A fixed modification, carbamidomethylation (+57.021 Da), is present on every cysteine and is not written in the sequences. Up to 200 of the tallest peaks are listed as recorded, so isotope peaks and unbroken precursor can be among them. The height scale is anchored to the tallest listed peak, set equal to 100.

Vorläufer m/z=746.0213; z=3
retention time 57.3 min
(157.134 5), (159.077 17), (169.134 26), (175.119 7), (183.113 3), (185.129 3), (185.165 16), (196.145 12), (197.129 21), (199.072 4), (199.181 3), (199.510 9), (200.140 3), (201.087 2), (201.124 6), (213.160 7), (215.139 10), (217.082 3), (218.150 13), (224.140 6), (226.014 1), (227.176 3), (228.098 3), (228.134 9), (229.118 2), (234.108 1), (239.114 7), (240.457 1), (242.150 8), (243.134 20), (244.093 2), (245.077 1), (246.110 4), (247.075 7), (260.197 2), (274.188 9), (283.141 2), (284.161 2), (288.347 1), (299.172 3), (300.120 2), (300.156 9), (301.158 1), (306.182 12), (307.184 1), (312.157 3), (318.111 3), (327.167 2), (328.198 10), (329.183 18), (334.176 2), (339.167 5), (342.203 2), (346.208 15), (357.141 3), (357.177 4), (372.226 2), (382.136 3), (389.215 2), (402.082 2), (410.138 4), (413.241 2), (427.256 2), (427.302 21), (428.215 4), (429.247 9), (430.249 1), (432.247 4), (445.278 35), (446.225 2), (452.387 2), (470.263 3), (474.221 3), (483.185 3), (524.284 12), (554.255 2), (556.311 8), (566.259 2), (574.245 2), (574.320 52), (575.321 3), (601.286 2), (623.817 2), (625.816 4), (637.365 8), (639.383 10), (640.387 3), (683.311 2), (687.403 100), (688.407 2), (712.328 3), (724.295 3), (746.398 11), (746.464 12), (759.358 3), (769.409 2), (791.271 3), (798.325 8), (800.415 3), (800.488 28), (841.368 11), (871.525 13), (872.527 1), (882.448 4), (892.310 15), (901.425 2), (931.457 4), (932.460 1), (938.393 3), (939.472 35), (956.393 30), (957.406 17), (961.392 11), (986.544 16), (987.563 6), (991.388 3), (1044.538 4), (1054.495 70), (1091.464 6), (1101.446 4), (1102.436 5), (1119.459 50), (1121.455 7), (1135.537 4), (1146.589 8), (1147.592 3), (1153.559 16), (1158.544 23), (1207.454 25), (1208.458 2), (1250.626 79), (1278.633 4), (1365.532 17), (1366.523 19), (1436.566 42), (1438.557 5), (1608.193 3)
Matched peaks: AI-28 internal = 157.134, b2 = 159.077, AI internal = 185.129, SE-18 internal = 199.072, IL-28 internal = 199.181, y2-18 = 200.140, y2-17 = 201.124, LE-28 internal = 215.139, SE internal = 217.082, y2 = 218.150, IL internal = 227.176, b3-18 = 228.098, VQ internal = 228.134, EV internal = 229.118, TH internal = 239.114, LE internal = 243.134, ED internal = 245.077, b3 = 246.110, MD internal = 247.075, VQA internal = 299.172, DAI internal = 300.156, DAI internal 13C = 301.158, MDA internal = 318.111, y3-18 = 328.198, y3-17 = 329.183, EVQ-18 internal = 339.167, LEV internal = 342.203, y3 = 346.208, b4-18 = 357.141, EVQ internal = 357.177, HED internal = 382.136, DYM internal = 410.138, DAIL internal = 413.241, y8-18^2 = 427.256, EVQA internal = 428.215, y4 = 445.278, a5 = 446.225, LEVQ internal = 470.263, b5 = 474.221, THED internal = 483.185, y5-18 = 556.311, y5 = 574.320, y5 13C = 575.321, y6 = 687.403, y6 13C = 688.407, b7 = 712.328, y7 = 800.488, b8 = 841.368, y8 = 871.525, y8 13C = 872.527, y16^2 = 931.457, b9-18 = 938.393, b9 = 956.393, y9 = 986.544, a10 = 1091.464, b10-18 = 1101.446, b10 = 1119.459, b12 = 1365.532, b12 13C = 1366.523, b13 = 1436.566
Proposed peptides: {"SASEVTHEDYMDAILEVQAK": "almost certain"}
PTMs: none
Molecular formula: C95H150N24O36S
Monoisotopic mass: 2235.0365 Da
Cleavages seen: 16 of 19
Measured neutral mass: 2235.042 Da
Further peaks fit a co-eluting peptide: QLPVDGNMITFTR/2 at m/z 746.39, with y1 = 175.119, b2 = 242.150, y4 = 524.284, y5 = 637.365, y7 = 882.448, y8 = 939.472, y9 = 1054.495, y11 = 1250.626

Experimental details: Source species: Schistosoma mansoni. Enzyme: trypsin.